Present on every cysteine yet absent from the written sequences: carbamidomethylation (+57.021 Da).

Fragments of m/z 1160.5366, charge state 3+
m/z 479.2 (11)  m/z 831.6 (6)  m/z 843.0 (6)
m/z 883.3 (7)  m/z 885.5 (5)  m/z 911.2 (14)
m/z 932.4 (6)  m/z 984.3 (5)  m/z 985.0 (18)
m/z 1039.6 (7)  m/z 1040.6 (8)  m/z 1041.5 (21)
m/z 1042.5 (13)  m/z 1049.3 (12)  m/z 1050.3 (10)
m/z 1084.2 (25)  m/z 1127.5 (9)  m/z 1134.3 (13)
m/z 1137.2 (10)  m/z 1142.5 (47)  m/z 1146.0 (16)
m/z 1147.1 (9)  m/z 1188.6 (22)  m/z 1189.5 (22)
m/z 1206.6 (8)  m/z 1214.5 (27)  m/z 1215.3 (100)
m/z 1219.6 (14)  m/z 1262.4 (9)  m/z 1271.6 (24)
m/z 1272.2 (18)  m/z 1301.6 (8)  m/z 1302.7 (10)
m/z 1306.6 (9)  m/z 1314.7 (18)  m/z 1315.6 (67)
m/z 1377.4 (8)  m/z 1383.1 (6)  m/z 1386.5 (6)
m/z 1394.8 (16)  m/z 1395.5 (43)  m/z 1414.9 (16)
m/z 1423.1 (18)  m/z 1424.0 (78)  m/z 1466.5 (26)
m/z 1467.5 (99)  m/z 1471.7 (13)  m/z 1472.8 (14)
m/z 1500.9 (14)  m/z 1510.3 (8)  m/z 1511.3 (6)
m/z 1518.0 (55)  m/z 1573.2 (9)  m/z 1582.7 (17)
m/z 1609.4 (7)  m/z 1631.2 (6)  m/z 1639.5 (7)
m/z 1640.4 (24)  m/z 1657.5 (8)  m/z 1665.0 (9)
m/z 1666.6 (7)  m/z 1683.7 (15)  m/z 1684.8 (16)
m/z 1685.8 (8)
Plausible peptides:
- VTDETSGCSLTCAQFHPDGLIFGTGTMDSQIK(+6)	high, 99%
Formula: C140[13C]6H229N39O53S3; Theoretical neutral mass: 3478.5786 Da; Matched intensity: 49%; Protein's organism: Homo sapiens; Precursor neutral mass: 3478.588 Da; Order taken from the database: T11-A13, Q14-F15, H16-I21, F22-T24, G25-T26, M27-K32
Ions assigned: 885.5 [y8+], 1040.6 [y19-H2O++], 1049.3 [y19++], 1127.5 [y31+++], 1146.0 [b21++], 1206.6 [y22-H2O++], 1215.3 [y22++], 1272.2 [y23++], 1306.6 [y24-H2O++], 1315.6 [y24++], 1377.4 [b26++], 1395.5 [y25++], 1424.0 [y26++], 1467.5 [y27++], 1518.0 [y28++], 1582.7 [y29++], 1631.2 [y30-H2O++], 1640.4 [y30++], 1657.5 [b15+]

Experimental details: The biological source of the sample is Homo sapiens. Affinity purification of GFP-tagged H/ACA RNP proteins (NAF1, NHP2, GAR1) from inducible HEK293 cells with SILAC labelling against control cells without the tagged protein. The aim is to map the interactome and the assembly intermediates of box H/ACA RNPs. Sample conditions: strain: Flp-In T-REx 293; material: cells; time: 3 h induction. Protease: trypsin. Spectrometer: LTQ Orbitrap Elite. Fragment m/z values are accurate only to about 0.5.